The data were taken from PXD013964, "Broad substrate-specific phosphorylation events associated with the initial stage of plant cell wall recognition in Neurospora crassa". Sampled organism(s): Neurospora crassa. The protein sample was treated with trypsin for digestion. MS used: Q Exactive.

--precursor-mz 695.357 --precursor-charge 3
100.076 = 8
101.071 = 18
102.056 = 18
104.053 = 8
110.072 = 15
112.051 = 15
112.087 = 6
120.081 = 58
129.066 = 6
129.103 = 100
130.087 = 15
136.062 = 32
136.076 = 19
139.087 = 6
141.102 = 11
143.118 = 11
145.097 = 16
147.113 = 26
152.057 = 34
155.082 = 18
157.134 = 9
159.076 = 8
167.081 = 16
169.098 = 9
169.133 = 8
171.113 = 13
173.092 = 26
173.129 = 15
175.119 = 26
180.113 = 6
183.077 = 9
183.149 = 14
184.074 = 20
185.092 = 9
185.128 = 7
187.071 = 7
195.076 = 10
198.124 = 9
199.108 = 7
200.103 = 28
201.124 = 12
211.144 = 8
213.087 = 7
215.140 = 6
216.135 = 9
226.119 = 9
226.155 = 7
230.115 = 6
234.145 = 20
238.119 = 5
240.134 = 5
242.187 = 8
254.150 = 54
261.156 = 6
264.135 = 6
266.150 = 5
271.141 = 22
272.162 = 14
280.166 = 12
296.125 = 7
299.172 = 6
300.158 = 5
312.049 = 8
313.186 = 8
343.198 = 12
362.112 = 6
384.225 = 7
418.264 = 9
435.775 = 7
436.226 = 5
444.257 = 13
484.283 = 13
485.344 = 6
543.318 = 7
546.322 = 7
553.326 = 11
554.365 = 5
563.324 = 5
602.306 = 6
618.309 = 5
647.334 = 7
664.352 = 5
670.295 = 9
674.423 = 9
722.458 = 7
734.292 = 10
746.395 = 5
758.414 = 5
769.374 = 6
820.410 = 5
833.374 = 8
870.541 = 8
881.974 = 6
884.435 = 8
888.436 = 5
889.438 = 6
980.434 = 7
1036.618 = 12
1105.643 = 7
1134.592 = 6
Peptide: ATVAQALKS[Phospho]PS[Phospho]PVKQALSK
Reliability: almost certain, 99%
Formula: C85H152N24O32P2 | Calculated mass: 2083.0480 Da | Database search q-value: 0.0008 | Source protein: Erythromycin esterase (NCU00222, U9W362) | Protein's organism: Neurospora crassa | Measured neutral mass: 2083.049 Da
Explained peaks: immonium Q (101.071); y1-H2O (129.103); y1-NH3 (130.087); a2 (145.097); y1 (147.113); b2-H2O (155.082); b2 (173.092); y4-NH3^2+ (201.124); y2-H2O (216.135); y2 (234.145); b3-H2O (254.150); internal-AQA (271.141); b3 (272.162); internal-VAQ (299.172); internal-QAL (313.186); b4 (343.198); internal-PS[Phospho]P (362.112); internal-AQAL (384.225); y4 (418.264); y8^2+ (435.775); y5 (546.322); y11-H3PO4^2+ (602.306); y6 (674.423); y14-H3PO4^2+ (758.414); y8 (870.541); y10-H3PO4 (1036.618); y10 (1134.592)